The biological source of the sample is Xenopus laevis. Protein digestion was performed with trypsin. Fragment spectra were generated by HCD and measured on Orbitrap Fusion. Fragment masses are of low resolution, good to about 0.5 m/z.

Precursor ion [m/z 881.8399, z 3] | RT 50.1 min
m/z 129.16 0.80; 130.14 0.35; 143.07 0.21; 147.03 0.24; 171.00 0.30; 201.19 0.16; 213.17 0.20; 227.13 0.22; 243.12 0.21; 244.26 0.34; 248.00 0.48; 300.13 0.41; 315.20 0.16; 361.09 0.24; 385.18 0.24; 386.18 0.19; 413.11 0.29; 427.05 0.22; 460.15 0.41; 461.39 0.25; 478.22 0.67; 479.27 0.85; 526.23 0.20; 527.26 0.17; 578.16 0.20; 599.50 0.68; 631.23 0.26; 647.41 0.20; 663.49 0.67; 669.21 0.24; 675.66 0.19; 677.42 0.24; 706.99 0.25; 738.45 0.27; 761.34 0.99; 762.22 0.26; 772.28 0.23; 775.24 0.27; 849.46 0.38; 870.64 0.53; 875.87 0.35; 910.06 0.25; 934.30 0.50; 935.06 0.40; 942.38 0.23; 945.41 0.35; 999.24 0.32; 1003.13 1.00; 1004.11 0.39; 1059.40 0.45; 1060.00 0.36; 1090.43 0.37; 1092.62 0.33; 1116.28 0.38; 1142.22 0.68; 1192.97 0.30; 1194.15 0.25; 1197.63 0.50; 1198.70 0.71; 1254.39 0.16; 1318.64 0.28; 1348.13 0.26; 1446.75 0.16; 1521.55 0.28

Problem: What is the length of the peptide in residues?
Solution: Peptide length = 24 residues.

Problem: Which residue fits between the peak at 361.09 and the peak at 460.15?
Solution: The match is valine (V): gap 99.06, residue mass 99.07.

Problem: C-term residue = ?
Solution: The residue is lysine (K).

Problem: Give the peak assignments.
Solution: 147.03: y1, 248.00: y2, 361.09: y3, 460.15: y4, 1197.63: y11, 599.50: y11^2+, 663.49: y12^2+, 934.30: y17^2+, 1003.13: y18^2+, 669.21: y18^3+, 1059.40: y19^2+, 706.99: y19^3+, 1116.28: y20^2+, 171.00: b2, 300.13: b3, 413.11: b4, 526.23: b5, 1090.43: b10, 1318.64: b12, 1446.75: b13, 772.28: b14^2+, 1092.62: b20^2+, 1142.22: b21^2+, 1198.70: b22^2+, 143.07: a2, 385.18: a4, 875.87: p-H2O^3+

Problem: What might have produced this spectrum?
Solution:
  VAELILHGQEVEKPVKDQAVVLTK (near certain)

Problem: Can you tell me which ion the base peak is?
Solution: Peak at m/z 1003.13, assigned y18^2+: the last 18 residues (HGQEVEKPVKDQAVVLTK), charge 2+.